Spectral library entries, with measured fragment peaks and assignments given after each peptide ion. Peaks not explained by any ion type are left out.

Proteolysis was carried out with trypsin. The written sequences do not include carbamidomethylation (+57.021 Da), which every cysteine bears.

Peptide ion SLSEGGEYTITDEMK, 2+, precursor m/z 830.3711
	270.141:10 "b3-H2O+"
	288.150:5 "b3+"
	387.183:7 "internal-LSEG"
	399.180:17 "b4-H2O+"
	417.193:4 "b4+"
	474.217:8 "b5+"
	513.218:4 "b6-H2O+"
	522.222:4 "y4+"
	623.265:30 "y5+"
	642.270:5 "b7-H2O+"
	660.278:12 "b7+"
	686.802:4 "y12++"
	736.347:15 "y6+"
	821.368:6 "p-H2O++"
	823.340:4 "b8+"
	837.399:31 "y7+"
	1000.465:7 "y8+"
	1243.549:20 "y11+"
	1441.602:15 "y13-H2O+"
	1459.609:38 "y13+"
	1659.737:100 "p+"
How sure: 99%

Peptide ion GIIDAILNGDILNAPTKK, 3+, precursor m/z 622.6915
	284.192:5 "b3+"
	399.221:6 "b4+"
	413.235:7 "internal-IIDA"
	442.262:3 "a5+"
	470.256:8 "b5+"
	473.301:18 "y4+"
	500.290:3 "y9++"
	526.329:2 "y5-H2O+"
	528.798:2 "y10++"
	544.336:18 "y5+"
	583.342:8 "b6+"
	585.823:27 "y11++"
	640.366:5 "y6-H2O+"
	642.364:37 "y12++"
	658.385:30 "y6+"
	690.392:6 "y13-NH3++"
	696.421:5 "b7+"
	771.474:26 "y7+"
	1056.606:5 "y10+"
	1396.810:37 "y13+"
	1467.842:58 "y14+"
	1582.870:100 "y15+"
	1695.959:80 "y16+"
How sure: 99%

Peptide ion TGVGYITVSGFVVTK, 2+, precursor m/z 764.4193
	258.139:7 "b3+"
	315.163:8 "b4+"
	347.223:5 "y3+"
	377.179:3 "internal-GVGY"
	446.288:5 "y4+"
	450.230:36 "a5+"
	460.215:17 "b5-H2O+"
	478.223:46 "b5+"
	563.311:5 "a6+"
	573.296:11 "b6-H2O+"
	591.309:29 "b6+"
	650.385:25 "y6+"
	674.342:10 "b7-H2O+"
	685.385:5 "y13++"
	692.359:6 "b7+"
	705.396:3 "y14-NH3++"
	737.412:42 "y7+"
	773.405:5 "b8-H2O+"
	791.422:8 "b8+"
	836.483:26 "y8+"
	937.532:66 "y9+"
	1050.618:28 "y10+"
	1270.707:7 "y12+"
	1527.830:100 "p+"
How sure: 99%

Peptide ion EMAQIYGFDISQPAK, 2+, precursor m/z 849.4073
	233.092:13 "a2+"
	261.084:14 "b2+"
	315.195:53 "y3+"
	442.172:22 "b4-H2O+"
	460.180:78 "b4+"
	545.276:16 "a5+"
	555.251:44 "b5-H2O+"
	556.240:11 "b5-NH3+"
	573.264:92 "b5+"
	643.378:32 "y6+"
	719.377:14 "y13++"
	736.325:39 "b6+"
	758.392:16 "y7+"
	776.340:18 "b7-NH3+"
	840.400:24 "p-H2O++"
	962.488:100 "y9+"
	1125.552:42 "y10+"
	1238.651:22 "y11+"
	1366.699:39 "y12+"
How sure: 99%

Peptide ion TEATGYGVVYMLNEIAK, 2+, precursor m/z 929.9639
	302.130:5 "b3+"
	322.136:6 "internal-TGY"
	385.165:3 "b4-H2O+"
	403.177:21 "b4+"
	442.186:11 "b5-H2O+"
	460.200:3 "b5+"
	460.270:9 "y4+"
	574.310:15 "y5+"
	595.266:11 "a6+"
	605.253:25 "b6-H2O+"
	623.261:40 "b6+"
	662.272:8 "b7-H2O+"
	680.281:19 "b7+"
	687.397:17 "y6+"
	751.360:5 "a8+"
	761.340:9 "b8-H2O+"
	779.352:20 "b8+"
	800.424:3 "y7-H2O+"
	818.440:13 "y7+"
	850.423:2 "a9+"
	860.408:7 "b9-H2O+"
	878.420:13 "b9+"
	981.503:30 "y8+"
	1041.497:4 "b10+"
	1080.577:28 "y9+"
	1179.614:2 "y10+"
	1236.668:15 "y11+"
	1557.783:14 "y14+"
	1628.835:15 "y15+"
	1858.919:100 "p+"
How sure: 99%